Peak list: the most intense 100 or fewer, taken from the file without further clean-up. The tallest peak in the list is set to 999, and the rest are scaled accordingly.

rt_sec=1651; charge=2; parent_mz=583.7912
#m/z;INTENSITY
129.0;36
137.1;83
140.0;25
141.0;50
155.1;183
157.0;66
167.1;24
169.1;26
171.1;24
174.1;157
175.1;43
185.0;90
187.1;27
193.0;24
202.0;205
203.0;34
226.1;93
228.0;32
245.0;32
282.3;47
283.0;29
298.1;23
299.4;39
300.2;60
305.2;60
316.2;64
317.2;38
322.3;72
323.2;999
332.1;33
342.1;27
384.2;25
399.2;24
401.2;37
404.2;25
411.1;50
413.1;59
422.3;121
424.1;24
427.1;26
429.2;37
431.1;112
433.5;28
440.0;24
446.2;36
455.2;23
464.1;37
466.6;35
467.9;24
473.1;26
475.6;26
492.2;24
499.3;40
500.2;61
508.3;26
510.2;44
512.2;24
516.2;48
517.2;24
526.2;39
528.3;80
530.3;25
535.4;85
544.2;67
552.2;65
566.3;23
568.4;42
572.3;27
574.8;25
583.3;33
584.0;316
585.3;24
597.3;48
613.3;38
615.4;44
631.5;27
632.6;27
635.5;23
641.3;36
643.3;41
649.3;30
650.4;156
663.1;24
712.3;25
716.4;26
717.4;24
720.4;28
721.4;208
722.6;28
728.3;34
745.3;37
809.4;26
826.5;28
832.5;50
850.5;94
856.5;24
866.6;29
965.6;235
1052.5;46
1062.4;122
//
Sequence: NSDEADLVPAK[+8.0142]
Match confidence: 99%
Next best: none found
Calculated mass: 1165.5706 Da
Share of listed intensity explained: 51%
Cleavages seen: 10 of 10
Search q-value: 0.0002
Species: Homo sapiens
Neutral mass: 1165.568 Da
Order not shown by the fragments: none
Explained peaks:
- y1-H2O, 137.1
- y1, 155.1
- a2, 174.1
- b2-NH3, 185.0
- b2, 202.0
- y2, 226.1
- b3-NH3, 300.2
- y3-H2O, 305.2
- y3, 323.2
- y4-H2O, 404.2
- y4, 422.3
- b4-NH3, 429.2
- b4, 446.2
- b5-NH3, 500.2
- y5, 535.4
- y6, 650.4
- y7, 721.4
- y7 M+1, 722.6
- b7-NH3, 728.3
- b7, 745.3
- y8-H2O, 832.5
- y8, 850.5
- y9, 965.6
- y10, 1052.5

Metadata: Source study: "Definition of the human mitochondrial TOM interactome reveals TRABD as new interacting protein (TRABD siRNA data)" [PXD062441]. Source organism: Homo sapiens. enzyme=trypsin. Spectra were acquired by HCD fragmentation; the instrument was Orbitrap Ascend. Fragment m/z values are accurate only to about 0.5.